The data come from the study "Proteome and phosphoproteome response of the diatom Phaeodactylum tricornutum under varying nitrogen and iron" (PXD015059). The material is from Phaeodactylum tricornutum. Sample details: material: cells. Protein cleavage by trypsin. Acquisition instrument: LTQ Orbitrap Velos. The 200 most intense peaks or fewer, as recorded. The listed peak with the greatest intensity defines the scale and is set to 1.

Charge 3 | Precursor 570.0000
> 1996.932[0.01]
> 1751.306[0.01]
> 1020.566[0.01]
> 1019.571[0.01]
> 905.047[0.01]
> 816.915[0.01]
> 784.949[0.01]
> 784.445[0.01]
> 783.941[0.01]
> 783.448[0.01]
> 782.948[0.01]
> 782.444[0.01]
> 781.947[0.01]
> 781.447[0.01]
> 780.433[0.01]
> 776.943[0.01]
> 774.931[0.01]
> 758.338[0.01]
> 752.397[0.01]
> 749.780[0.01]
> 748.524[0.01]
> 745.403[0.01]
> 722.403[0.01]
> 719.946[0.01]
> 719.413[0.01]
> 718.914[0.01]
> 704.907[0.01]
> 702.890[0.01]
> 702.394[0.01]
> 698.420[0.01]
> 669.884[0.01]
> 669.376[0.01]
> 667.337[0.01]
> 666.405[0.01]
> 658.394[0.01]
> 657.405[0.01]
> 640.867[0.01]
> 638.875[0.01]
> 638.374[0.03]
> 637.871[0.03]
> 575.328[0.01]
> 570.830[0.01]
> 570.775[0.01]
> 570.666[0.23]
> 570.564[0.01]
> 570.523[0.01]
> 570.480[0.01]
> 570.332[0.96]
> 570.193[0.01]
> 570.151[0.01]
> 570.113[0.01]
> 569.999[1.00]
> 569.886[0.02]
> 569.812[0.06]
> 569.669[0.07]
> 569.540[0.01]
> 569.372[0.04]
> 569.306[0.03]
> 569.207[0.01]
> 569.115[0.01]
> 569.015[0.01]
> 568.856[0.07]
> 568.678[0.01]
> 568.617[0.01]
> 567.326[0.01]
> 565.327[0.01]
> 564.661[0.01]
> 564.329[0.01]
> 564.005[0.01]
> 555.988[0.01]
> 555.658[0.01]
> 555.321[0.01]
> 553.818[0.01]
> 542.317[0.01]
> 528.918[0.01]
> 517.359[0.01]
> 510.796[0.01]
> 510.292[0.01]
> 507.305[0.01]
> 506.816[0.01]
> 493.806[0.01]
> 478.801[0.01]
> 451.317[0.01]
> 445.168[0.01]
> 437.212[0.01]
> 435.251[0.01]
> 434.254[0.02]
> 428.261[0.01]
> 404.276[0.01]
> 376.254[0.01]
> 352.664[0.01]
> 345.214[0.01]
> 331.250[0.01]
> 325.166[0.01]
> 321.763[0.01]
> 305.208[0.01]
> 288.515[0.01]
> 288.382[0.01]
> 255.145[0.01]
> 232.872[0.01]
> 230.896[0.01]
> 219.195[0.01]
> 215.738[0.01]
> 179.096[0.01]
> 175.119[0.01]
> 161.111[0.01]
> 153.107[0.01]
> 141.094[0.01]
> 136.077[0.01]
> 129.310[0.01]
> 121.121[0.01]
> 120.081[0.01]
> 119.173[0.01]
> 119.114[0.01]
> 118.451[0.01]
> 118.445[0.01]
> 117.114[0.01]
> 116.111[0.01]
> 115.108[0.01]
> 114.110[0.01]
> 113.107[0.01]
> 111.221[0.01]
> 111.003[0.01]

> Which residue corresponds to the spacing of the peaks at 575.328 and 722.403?
With a residue mass of 147.068, phenylalanine (F) matches the gap of 147.075.

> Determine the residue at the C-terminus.
Arginine, symbol R.

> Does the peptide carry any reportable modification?
Yes, this peptide has an iTRAQ 8-plex tag on the N-terminus.

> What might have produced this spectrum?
{"[iTRAQ8plex]-EVRPTVFFGVPR": "99%"}

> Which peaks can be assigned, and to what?
- y1+, 175.119
- y4+, 428.261
- y5+, 575.328
- y6+, 722.403
- y9+, 1019.571
- y9++, 510.292
- y11++, 637.871
- b1+, 434.254
- b3++, 345.214
- b6++, 493.806
- b7++, 567.326
- b8++, 640.867
- b9++, 669.376
- b10++, 718.914
- y2-NH3+, 255.145
- p-H2O+++, 564.005
- p-NH3+++, 564.329
- p+++, 569.999
- reporter ion, 113.107
- reporter ion, 114.110
- reporter ion, 115.108
- reporter ion, 116.111
- reporter ion, 117.114
- reporter ion, 119.114
- reporter ion, 121.121
- y9++ M+1, 510.796
- p-NH3+++ M+1, 564.661
- y11++ M+1, 638.374
- y11++ M+2, 638.875
- b9++ M+1, 669.884
- b10++ M+1, 719.413
- y9+ M+1, 1020.566

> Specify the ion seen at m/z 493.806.
At m/z 493.806: b6++, corresponding to the first 6 residues (EVRPTV), charge 2+.

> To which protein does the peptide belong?
Long-chain acyl-CoA synthetase 4 (U5TS58), residues 306 to 317.

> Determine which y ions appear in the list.
y1, y4, y5, y6, y9 and y11.